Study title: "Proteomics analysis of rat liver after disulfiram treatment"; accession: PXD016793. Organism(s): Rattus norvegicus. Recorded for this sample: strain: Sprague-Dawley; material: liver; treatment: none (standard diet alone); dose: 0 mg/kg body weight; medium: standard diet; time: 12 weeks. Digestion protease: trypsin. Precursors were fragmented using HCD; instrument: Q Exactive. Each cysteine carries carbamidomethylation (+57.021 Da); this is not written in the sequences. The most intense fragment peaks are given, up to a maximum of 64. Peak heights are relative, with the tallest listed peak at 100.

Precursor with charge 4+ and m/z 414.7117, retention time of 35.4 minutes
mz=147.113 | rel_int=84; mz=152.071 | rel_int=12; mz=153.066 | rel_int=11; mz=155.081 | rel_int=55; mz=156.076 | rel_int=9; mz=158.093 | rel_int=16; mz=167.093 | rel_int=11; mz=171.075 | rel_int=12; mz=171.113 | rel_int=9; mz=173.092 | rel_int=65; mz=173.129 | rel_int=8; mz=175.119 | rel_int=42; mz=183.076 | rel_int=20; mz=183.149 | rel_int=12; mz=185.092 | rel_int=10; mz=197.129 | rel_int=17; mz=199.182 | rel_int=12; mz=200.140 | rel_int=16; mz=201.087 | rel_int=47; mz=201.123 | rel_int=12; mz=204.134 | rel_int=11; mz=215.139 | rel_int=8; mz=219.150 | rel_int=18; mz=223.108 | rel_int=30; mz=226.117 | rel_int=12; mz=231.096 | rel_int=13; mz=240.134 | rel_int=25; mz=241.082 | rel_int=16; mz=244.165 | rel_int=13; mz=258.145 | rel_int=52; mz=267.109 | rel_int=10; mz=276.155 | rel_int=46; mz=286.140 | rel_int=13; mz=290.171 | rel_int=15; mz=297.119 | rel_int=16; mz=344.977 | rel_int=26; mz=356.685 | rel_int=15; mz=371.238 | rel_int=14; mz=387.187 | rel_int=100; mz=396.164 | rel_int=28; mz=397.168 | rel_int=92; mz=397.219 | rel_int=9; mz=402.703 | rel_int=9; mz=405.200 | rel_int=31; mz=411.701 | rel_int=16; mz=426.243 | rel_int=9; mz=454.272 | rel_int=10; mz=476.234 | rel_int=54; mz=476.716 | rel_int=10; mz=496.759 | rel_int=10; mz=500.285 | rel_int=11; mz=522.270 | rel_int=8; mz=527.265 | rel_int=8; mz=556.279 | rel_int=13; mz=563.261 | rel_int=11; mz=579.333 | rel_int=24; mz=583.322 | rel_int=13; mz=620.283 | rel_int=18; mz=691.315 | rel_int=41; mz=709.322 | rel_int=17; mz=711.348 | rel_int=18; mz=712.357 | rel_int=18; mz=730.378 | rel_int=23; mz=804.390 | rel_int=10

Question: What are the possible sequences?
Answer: EANKEHLLGSTAEEK (confidence 99%)

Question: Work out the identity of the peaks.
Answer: y1+ at 147.113 | y2+ at 276.155 | y3+ at 405.200 | y4+ at 476.234 | b2+ at 201.087 | b6+ at 709.322 | b7++ at 411.701 | b9++ at 496.759 | y2-H2O+ at 258.145 | y3-H2O+ at 387.187 | b2-H2O+ at 183.076 | b3-H2O+ at 297.119 | b6-H2O+ at 691.315 | b7-H2O+ at 804.390 | b7-H2O++ at 402.703 | a2+ at 173.092 | int. LG at 171.113 | int. EH at 267.109

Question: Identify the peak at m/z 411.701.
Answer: You are looking at b7++ at m/z 411.701, which corresponds to the first 7 residues (EANKEHL), charge 2+.

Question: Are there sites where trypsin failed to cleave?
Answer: After K4; 1 in total.